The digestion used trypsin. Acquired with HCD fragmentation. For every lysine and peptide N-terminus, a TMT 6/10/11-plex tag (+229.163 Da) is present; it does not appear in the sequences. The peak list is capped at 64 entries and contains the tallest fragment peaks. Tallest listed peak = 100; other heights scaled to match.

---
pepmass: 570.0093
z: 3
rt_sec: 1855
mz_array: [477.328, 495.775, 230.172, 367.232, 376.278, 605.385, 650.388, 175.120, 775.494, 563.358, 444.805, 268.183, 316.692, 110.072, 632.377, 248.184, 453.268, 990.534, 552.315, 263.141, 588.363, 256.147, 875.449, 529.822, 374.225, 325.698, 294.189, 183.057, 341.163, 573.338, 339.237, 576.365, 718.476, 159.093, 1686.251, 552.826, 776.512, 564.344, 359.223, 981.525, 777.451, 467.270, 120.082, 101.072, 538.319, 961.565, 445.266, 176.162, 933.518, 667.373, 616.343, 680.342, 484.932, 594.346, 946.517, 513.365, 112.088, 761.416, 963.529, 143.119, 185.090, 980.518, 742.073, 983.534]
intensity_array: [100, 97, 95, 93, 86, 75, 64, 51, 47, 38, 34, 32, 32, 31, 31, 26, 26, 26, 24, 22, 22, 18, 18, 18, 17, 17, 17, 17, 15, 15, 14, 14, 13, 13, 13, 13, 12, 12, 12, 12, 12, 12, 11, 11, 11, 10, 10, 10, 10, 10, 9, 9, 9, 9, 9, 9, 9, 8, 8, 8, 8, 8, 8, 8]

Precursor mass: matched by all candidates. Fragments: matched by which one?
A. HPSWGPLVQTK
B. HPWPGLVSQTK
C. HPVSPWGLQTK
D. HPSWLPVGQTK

The answer is HPVSPWGLQTK, option C.

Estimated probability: 99%
Peak identities: 376.278 [y(1)], 477.328 [y(2)], 605.385 [y(3)], 718.476 [y(4)], 775.494 [y(5)], 961.565 [y(6)], 529.822 [y(7)(2+)], 573.338 [y(8)(2+)], 367.232 [b(1)], 563.358 [b(3)], 650.388 [b(4)], 325.698 [b(4)(2+)], 374.225 [b(5)(2+)], 933.518 [b(6)], 467.270 [b(6)(2+)], 990.534 [b(7)], 495.775 [b(7)(2+)], 552.315 [b(8)(2+)], 616.343 [b(9)(2+)], 588.363 [y(3)-NH3], 294.189 [y(3)-H2O(2+)], 632.377 [b(4)-H2O], 316.692 [b(4)-H2O(2+)], 339.237 [a(1)], 341.163 [PWG internal], 101.072 [immonium Q], 110.072 [immonium H], 159.093 [immonium W], 230.172 [whole tag]